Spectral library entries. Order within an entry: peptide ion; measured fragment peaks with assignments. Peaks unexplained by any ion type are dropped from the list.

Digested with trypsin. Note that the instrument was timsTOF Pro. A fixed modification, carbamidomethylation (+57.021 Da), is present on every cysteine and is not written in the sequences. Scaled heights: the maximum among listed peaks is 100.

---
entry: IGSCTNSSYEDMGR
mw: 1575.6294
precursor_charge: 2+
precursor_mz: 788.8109
mz_array: [232.140,363.173,376.121,478.200,501.209,607.242,703.261,703.759,723.766,770.301,780.301,857.337,944.370,1058.412,1159.448]
intensity_array: [17,10,11,32,24,100,20,22,30,63,83,56,41,38,42]
annotation: ["y2","y3","CTN internal","y4","b5-H2O","y5","b7-NH3","y12++","y13-NH3++","y6","precursor-NH3++","y7","y8","y9","y10"]
Estimated probability: 99%

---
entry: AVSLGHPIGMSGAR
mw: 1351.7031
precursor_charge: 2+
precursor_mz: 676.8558
mz_array: [463.232,537.305,565.301,578.263,583.275,591.801,668.348,691.345,771.358,788.393,925.462,982.477,1095.563,1182.580]
intensity_array: [4,15,9,7,6,6,4,6,13,100,5,27,3,6]
annotation: ["y9++","a6","b6","y6","y12-NH3++","y12++","precursor-NH3++","y7","y8-NH3","y8","y9","y10","y11","y12"]
Estimated probability: 99%